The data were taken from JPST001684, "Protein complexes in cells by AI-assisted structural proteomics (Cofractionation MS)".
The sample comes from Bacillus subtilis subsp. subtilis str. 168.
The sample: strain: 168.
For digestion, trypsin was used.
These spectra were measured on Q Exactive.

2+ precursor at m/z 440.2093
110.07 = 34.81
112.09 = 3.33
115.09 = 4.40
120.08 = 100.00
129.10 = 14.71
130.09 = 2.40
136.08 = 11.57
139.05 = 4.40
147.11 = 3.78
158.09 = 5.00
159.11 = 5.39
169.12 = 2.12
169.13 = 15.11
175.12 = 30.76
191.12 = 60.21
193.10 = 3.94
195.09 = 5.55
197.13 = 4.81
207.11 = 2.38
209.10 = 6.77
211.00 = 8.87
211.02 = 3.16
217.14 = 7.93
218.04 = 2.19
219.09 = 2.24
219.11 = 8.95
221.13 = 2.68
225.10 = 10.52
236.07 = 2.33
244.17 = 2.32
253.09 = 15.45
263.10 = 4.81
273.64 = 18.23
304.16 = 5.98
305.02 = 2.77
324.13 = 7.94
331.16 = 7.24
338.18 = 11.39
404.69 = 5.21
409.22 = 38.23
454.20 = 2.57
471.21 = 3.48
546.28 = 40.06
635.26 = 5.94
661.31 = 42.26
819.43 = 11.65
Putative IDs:
1. AFDHAYR [99%]
Modified residues: none
Error: +0.6 ppm
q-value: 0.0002
Precursor neutral mass: 878.404 Da
Order not fixed by the main ion series: none
Assigned peaks:
120.08	F immonium
191.12	a2
661.31	y5
546.28	y4
409.22	y3
110.07	H immonium
175.12	y1
273.64	y4²⁺
253.09	int. DH
136.08	Y immonium
338.18	y2
225.10	int. DH-CO
219.11	b2
324.13	int. DHA
331.16	y5²⁺
209.10	int. HA
404.69	y6²⁺
158.09	y1-NH3
263.10	int. FD
112.09	R-NH3 immonium